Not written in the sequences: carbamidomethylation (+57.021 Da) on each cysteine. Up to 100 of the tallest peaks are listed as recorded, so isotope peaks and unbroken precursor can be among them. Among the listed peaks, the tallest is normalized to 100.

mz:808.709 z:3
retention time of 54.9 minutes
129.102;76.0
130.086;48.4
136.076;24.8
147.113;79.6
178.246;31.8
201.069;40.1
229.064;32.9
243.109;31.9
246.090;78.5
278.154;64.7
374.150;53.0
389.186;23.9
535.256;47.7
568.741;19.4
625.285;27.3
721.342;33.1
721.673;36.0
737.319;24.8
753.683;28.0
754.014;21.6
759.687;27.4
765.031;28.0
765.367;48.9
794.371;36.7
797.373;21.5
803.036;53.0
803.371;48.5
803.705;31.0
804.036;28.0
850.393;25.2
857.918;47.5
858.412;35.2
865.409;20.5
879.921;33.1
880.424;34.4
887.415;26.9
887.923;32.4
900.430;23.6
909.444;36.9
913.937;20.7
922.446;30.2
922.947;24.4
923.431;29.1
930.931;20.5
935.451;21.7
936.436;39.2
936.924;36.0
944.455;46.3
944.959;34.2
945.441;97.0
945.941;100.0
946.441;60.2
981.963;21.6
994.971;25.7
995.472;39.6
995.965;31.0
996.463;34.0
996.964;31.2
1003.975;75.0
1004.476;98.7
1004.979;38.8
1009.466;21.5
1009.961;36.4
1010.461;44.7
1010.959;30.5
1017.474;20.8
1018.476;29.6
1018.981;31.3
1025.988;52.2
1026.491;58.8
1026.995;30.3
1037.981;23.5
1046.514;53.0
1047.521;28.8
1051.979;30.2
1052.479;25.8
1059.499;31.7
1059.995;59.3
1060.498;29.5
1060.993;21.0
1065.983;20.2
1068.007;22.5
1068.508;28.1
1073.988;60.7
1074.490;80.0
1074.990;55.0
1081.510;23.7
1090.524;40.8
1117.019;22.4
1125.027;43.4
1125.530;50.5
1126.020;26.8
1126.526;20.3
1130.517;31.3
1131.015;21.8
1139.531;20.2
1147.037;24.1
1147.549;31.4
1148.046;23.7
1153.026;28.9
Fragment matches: no ion series assigned
Rank 1: unknown
Measured neutral mass: 2423.105 Da

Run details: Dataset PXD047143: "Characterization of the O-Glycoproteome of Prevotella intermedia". The sample was obtained from Prevotella intermedia ATCC 25611 = DSM 20706. Sample conditions: strain: ATCC 25611. Cleaved with trypsin. Acquisition instrument: Orbitrap Fusion Lumos.